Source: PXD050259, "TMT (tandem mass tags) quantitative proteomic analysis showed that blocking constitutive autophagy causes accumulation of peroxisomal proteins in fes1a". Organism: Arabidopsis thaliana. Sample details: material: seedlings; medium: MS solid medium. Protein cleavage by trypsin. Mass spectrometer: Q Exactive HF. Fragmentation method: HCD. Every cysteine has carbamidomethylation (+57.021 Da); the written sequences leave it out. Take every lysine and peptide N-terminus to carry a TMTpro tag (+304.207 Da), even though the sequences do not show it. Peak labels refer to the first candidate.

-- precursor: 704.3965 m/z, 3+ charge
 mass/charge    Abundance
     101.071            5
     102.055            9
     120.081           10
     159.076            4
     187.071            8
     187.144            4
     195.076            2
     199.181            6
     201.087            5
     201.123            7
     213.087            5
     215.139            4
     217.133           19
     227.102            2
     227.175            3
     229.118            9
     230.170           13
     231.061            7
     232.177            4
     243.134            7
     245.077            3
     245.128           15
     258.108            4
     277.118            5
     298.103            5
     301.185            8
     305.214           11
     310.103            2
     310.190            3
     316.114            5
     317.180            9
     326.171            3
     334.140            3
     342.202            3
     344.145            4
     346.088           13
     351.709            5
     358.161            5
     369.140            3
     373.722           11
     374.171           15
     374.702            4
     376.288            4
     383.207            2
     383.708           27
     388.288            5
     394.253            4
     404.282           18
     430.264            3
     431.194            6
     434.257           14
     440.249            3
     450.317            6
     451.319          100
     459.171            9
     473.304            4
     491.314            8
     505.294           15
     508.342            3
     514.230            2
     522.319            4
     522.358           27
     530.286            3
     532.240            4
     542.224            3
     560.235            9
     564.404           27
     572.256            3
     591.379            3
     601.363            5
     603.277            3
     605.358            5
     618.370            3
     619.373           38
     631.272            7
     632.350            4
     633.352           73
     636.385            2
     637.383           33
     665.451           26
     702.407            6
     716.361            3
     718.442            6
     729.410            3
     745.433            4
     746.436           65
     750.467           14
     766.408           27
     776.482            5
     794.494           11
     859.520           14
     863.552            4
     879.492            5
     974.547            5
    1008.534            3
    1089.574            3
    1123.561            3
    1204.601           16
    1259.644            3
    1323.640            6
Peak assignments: 451.319 y(1) | 564.404 y(2) | 665.451 y(3) | 794.494 y(4) | 434.257 b(1) | 505.294 b(2) | 633.352 b(3) | 746.436 b(4) | 859.520 b(5) | 974.547 b(6) | 1089.574 b(7) | 1204.601 b(8) | 776.482 y(4)-H2O | 729.410 b(4)-NH3 | 605.358 a(3) | 718.442 a(4) | 342.202 LID internal | 344.145 IDD internal | 346.088 DDD internal | 358.161 DLE internal | 459.171 IDDD internal | 101.071 immonium Q | 102.055 immonium E | 305.214 cleaved tag
Call: EAQLIDDDLETLK [very strong]
Modified residues: only the fixed ones
Calculated monoisotopic mass: 2110.1655 Da
Error: +1.0 ppm
Backbone bonds with an ion: 12 of 12
From protein: Vacuolar-sorting protein BRO1 (BRO1, F4HXZ1)
Location: 39-51
Residues the ladder does not order: none
Further peaks fit a co-eluting peptide: VSQM[Oxidation]IEDAEPFEGEALLDAK (4+), giving 491.314 b(2) | 522.358 y(2) | 619.373 b(3) | 637.383 y(3) | 750.467 y(4) | 766.408 b(4) | 863.552 y(5) | 879.492 b(5) | 1008.534 b(6) | 1123.561 b(7) | 1323.640 b(9)